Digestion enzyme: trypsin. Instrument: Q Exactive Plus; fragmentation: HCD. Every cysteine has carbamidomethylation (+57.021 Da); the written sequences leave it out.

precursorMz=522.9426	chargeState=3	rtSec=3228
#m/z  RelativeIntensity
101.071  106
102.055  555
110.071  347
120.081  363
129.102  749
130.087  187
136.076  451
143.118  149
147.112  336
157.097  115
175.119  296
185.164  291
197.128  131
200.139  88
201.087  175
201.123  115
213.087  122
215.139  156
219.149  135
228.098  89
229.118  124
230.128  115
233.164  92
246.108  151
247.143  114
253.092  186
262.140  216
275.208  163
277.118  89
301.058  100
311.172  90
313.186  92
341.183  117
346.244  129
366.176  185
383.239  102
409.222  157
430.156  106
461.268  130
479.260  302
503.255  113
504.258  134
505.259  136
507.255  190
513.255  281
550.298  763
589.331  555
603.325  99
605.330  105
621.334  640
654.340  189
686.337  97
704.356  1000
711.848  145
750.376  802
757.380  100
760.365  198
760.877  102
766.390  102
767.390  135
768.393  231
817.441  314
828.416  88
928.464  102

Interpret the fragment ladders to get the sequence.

The 3+ precursor ion, m/z 522.9426, has neutral mass 1565.806 Da.

y series, C-terminal residue first, counted from water plus a proton (19.018):
y1 147.112: +128.094 = K
y2 275.208: +128.096 = K
y3 346.244: +71.036 = A
y4 461.268: +115.024 = D
y(n) 589.331: +128.063 = a gap (could be Q, or A + G, in either order)
y(n) 704.356: +115.025 = D
y(n) 817.441: +113.085 = L/I
Spacing between the final y ion and MH+: 749.37 = a gap (residues unknown)

b ladder (N-terminus first), start = proton (1.007):
b2 253.092: +252.085 = a gap (could be D + H, in either order)
b3 366.176: +113.084 = L/I
b4 479.260: +113.084 = L/I
b5 550.298: +71.038 = A
b6 621.334: +71.036 = A
b7 750.376: +129.042 = E

What the steps support is {252.085}LLAAELD{128.063}DAKK; they leave the rest open. L = Leu or Ile.

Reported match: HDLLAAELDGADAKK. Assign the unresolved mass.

252.085 = HD (calculated 252.086)
128.063 = GA (calculated 128.059)
Total: 1565.805 Da calculated, 1565.806 Da from the precursor.

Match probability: 0.99
Labelled peaks: 147.112 -> y1; 275.208 -> y2; 346.244 -> y3; 461.268 -> y4; 589.331 -> y6; 704.356 -> y7; 817.441 -> y8; 409.222 -> y8 2+; 253.092 -> b2; 366.176 -> b3; 479.260 -> b4; 550.298 -> b5; 621.334 -> b6; 311.172 -> b6 2+; 750.376 -> b7; 129.102 -> y1-H2O; 130.087 -> y1-NH3; 686.337 -> y7-H2O; 928.464 -> y9-H2O; 603.325 -> b6-H2O; 200.139 -> internal AK; 201.087 -> internal AE; 201.123 -> internal DL-CO; 229.118 -> internal DL; 102.055 -> imm E; 110.071 -> imm H